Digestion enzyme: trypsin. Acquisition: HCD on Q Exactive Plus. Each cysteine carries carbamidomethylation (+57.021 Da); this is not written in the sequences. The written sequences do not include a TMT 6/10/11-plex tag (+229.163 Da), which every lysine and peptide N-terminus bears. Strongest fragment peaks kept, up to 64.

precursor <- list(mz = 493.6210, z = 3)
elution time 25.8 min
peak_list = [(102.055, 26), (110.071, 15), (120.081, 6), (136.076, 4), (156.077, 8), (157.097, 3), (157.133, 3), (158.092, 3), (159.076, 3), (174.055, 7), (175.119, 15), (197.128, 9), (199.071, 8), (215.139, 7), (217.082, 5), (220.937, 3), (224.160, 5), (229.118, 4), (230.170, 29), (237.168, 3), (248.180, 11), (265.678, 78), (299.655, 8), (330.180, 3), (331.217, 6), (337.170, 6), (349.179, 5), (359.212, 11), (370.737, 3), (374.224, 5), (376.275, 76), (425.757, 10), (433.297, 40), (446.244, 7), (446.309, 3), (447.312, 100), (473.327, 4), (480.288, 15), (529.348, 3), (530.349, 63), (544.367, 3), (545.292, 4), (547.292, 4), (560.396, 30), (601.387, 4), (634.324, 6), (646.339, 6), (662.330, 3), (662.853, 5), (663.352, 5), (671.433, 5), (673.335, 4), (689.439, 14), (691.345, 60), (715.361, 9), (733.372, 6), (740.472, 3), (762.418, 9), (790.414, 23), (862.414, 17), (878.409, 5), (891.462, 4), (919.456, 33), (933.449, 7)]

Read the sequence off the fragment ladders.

Neutral precursor mass: 1477.841 Da, from m/z 493.6210 at charge 3+.

y series, reading in from the C-terminus, initial value water plus a proton (19.018):
y1 376.275: +357.257 = K(+229.16)
y2 447.312: +71.037 = A
y3 560.396: +113.084 = L/I
y4 689.439: +129.043 = E
How far from the last y ion to MH+? 789.41 = a gap that this step does not resolve

Stepping through the b ions from the N-terminus, beginning from a proton (1.007):
b1 331.217: +330.210 = T with the terminal +229.16
b2 446.244: +115.027 = D
b3 547.292: +101.048 = T
b4 634.324: +87.032 = S
b5 691.345: +57.021 = G
b6 790.414: +99.069 = V
b7 919.456: +129.042 = E
From the end of the b ladder to the whole peptide (MH+, less water): 541.38 = a gap that this step does not resolve

The spectrum is assigned to TDTSGVEIAK, calculated mass 1477.839 Da. Telling L from I takes more than these masses.

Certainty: near certain, 99%
Labelled peaks: y1+ +K 376.275, y2+ +A 447.312, y2++ 224.160, y3+ +I 560.396, y4+ +E 689.439, b1+ +T 331.217, b2+ +D 446.244, b3+ +T 547.292, b4+ +S 634.324, b5+ +G 691.345, b6+ +V 790.414, b7+ +E 919.456, y4-H2O+ 671.433, b5-H2O+ 673.335, a5+ 663.352, a6+ 762.418, a7+ 891.462, int GV 157.097, int DT-H2O 199.071, int DT 217.082, int VE 229.118, imm(E) 102.055, whole tag 230.170